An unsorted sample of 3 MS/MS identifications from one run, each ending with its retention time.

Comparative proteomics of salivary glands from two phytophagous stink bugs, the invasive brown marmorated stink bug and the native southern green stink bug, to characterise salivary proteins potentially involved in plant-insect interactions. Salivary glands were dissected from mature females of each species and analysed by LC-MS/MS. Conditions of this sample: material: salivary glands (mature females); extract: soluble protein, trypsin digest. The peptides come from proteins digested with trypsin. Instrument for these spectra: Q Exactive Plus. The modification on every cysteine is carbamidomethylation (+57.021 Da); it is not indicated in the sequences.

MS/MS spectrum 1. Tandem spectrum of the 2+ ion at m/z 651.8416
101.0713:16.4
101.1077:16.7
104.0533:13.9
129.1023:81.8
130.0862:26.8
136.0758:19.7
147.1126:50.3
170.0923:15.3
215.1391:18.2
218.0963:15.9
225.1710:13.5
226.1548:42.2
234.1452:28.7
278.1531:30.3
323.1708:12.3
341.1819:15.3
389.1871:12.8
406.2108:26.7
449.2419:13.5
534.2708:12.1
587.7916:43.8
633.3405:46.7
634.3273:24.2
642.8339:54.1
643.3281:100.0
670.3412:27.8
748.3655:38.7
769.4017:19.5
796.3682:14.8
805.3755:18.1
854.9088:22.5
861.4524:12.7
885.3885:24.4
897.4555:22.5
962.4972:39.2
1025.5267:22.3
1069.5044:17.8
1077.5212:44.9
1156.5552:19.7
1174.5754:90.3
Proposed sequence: KPDTIDVQQMK
Confidence in the match: very high
Fragment matches:
m/z 147.1126: y1
m/z 278.1531: y2
m/z 406.2108: y3
m/z 534.2708: y4
m/z 633.3405: y5
m/z 748.3655: y6
m/z 861.4524: y7
m/z 962.4972: y8
m/z 1077.5212: y9
m/z 1174.5754: y10
m/z 587.7916: y10²⁺
m/z 226.1548: b2
m/z 341.1819: b3
m/z 670.3412: b6
m/z 769.4017: b7
m/z 449.2419: b8²⁺
m/z 1025.5267: b9
m/z 1156.5552: b10
m/z 129.1023: y1-H2O
m/z 130.0862: y1-NH3
m/z 389.1871: y3-NH3
m/z 323.1708: b3-H2O
m/z 101.1077: a1
m/z 642.8339: precursor-H2O²⁺
m/z 643.3281: precursor-NH3²⁺
m/z 215.1391: int(TI)
m/z 101.0713: imm. Q
m/z 104.0533: imm. M
Elution time: 18.7 minutes

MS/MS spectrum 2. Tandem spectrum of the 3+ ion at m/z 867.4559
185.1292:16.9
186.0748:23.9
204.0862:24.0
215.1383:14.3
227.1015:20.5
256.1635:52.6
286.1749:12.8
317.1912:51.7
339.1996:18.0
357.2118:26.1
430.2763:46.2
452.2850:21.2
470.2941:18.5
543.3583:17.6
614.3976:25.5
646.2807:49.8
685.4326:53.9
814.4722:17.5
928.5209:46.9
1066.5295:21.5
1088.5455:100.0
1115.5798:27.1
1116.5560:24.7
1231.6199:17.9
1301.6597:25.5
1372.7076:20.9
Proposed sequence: LAALTPGFTGADIANVCNEAALIAAR
Confidence in the match: very high
Fragment matches:
m/z 317.1912: y3
m/z 430.2763: y4
m/z 543.3583: y5
m/z 614.3976: y6
m/z 685.4326: y7
m/z 814.4722: y8
m/z 928.5209: y9
m/z 1088.5455: y10
m/z 1301.6597: y12
m/z 1372.7076: y13
m/z 1116.5560: y22²⁺
m/z 185.1292: b2
m/z 256.1635: b3
m/z 470.2941: b5
m/z 1115.5798: b12
m/z 452.2850: b5-H2O
m/z 215.1383: int(LT)
m/z 286.1749: int(ALT)
m/z 357.2118: int(AALT)
Elution time: 54.2 minutes

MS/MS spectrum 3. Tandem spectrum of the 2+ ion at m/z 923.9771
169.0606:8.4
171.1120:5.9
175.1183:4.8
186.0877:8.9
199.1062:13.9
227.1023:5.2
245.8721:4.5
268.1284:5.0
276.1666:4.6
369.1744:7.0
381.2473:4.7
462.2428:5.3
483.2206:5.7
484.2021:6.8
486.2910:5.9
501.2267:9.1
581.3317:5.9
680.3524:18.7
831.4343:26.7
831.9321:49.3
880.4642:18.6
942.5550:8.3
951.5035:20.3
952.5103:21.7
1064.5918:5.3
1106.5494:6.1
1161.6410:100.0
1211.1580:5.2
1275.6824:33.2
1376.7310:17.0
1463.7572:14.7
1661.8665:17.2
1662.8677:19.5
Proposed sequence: GQPTSTNPIASIFAWTR
Confidence in the match: very high
Fragment matches:
m/z 175.1183: y1
m/z 276.1666: y2
m/z 462.2428: y3
m/z 680.3524: y5
m/z 880.4642: y7
m/z 951.5035: y8
m/z 1064.5918: y9
m/z 1161.6410: y10
m/z 581.3317: y10²⁺
m/z 1275.6824: y11
m/z 1376.7310: y12
m/z 1463.7572: y13
m/z 1661.8665: y15
m/z 831.4343: y15²⁺
m/z 186.0877: b2
m/z 169.0606: b2-NH3
m/z 171.1120: int(PT-CO)
m/z 199.1062: int(PT)
m/z 501.2267: int(PTSTN)
m/z 831.9321: y15²⁺ isotope
m/z 952.5103: y8 isotope
m/z 1662.8677: y15 isotope
Elution time: 59.0 minutes